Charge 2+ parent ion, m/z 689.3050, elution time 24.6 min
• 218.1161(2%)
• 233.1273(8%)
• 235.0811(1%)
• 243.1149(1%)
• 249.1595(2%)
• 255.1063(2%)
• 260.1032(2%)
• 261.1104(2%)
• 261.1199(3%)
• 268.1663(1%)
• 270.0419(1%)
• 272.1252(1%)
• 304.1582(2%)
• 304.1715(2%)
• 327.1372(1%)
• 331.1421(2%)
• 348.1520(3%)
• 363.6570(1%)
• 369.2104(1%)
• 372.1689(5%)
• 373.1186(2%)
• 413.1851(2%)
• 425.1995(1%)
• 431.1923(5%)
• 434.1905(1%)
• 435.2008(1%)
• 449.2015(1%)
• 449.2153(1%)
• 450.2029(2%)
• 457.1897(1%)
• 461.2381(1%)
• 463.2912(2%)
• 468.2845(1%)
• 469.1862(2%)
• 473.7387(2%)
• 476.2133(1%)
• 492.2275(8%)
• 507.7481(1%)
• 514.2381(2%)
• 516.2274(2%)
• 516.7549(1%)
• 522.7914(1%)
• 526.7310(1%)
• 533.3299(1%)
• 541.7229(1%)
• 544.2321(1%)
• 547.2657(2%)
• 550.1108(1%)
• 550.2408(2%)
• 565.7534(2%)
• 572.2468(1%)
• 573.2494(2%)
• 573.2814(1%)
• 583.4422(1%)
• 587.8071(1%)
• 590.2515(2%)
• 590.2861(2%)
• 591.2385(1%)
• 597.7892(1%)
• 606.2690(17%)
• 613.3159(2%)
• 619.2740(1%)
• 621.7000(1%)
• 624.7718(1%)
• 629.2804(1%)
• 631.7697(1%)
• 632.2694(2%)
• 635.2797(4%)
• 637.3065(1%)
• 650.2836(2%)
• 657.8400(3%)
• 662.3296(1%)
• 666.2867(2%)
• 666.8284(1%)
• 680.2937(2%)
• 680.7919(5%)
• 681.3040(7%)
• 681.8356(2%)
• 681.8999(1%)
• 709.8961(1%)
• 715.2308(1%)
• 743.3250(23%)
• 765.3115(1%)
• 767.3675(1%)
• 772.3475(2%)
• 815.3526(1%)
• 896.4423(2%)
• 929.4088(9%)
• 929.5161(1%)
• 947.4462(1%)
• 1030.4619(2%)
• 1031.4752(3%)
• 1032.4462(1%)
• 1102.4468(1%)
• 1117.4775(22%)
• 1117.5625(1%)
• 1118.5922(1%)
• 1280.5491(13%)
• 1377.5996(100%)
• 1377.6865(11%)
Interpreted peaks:
y2 +ER 304.1582
y3 +M 435.2008
y4 +G 492.2275
y5 +N 606.2690
y6 +H 743.3250
y6++ 372.1689
y7 +W 929.4088
y8 +T 1030.4619
y9 +S 1117.4775
y10 +Y 1280.5491
b2 +PY 261.1199
b3 +S 348.1520
b4 +T 449.2015
b5 +W 635.2797
b6 +H 772.3475
y6-NH3++ 363.6570
y9-H2O++ 550.2408
y10-H2O++ 631.7697
y10-NH3++ 632.2694
b2-H2O 243.1149
b4-H2O 431.1923
a2 233.1273
prec-H2O++ 680.2937
prec-NH3++ 680.7919
prec 1377.5996
Match: PYSTWHNGMER - 99%
Modified residues: none; Calculated monoisotopic mass: 1376.5932 Da; Explained intensity: 66%; From protein: M14 peptidase-family protein (CCNA_01036, A0A0H3C6B8); Residues: 328-338; Termini: one end was not made by the enzyme

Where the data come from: Sample species: Caulobacter vibrioides NA1000. Sample details: strain: NA1000; material: whole cells. Cleavage enzyme: trypsin. Note that the instrument was timsTOF Pro.